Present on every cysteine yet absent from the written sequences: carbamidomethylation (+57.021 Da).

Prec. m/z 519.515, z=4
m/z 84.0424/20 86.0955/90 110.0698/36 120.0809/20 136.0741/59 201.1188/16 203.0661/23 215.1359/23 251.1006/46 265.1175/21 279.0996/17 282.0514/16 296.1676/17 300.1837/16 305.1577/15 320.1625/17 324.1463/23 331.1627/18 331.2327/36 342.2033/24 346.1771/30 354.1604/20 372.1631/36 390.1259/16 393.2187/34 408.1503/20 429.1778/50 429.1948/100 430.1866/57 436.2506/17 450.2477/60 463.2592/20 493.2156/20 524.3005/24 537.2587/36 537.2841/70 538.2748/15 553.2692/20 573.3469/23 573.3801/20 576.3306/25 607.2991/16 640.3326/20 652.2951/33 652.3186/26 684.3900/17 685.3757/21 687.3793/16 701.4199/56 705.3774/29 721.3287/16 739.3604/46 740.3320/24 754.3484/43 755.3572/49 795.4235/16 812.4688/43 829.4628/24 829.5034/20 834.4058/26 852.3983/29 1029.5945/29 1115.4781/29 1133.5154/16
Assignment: HSFGPLDYESLQQELALK 90%
PTMs: none | Formula: C94H143N23O30 | Calculated mass: 2074.0371 Da | Matched intensity: 33% | Protein match: Isoform 3 of Glutaminase kidney isoform, mitochondrial (GLS, O94925-3) | Protein positions: 551-568 | Species: Homo sapiens | Observed mass: 2074.031 Da
Peaks accounted for:
m/z 429.1948: b4
m/z 86.0955: imm L/I
m/z 136.0741: imm Y
m/z 701.4199: y6
m/z 754.3484: b7
m/z 372.1631: b3
m/z 110.0698: imm H
m/z 331.2327: y3
m/z 1029.5945: y9
m/z 1115.4781: b10-H2O
m/z 342.2033: y6-H2O++
m/z 829.4628: y7
m/z 354.1604: b3-H2O
m/z 120.0809: imm F
m/z 320.1625: b6++
m/z 684.3900: y6-NH3

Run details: Sample from Homo sapiens. The proteins had been digested by trypsin. Data acquired on TripleTOF 5600.